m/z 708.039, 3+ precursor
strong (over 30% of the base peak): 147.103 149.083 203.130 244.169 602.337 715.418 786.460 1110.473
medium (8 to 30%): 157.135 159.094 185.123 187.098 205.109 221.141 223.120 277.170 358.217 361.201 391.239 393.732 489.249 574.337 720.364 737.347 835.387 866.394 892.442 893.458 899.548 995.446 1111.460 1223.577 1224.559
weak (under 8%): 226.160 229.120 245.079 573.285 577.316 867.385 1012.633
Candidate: ALAFNTLQALMLDFPDWR
ID confidence: 0.60
Other candidates: something unlisted (0.40)
Peak assignments: immonium W = 159.09; y(2) = 361.20; y(6) = 835.39; a(2) = 157.14; y(4) = 573.29

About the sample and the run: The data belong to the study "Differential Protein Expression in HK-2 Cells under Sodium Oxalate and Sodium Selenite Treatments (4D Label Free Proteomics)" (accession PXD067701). The sample comes from Homo sapiens. Sample details: strain: HK-2; material: cells. Digestion protease: trypsin. Note that the data were acquired on Q Exactive with HCD fragmentation.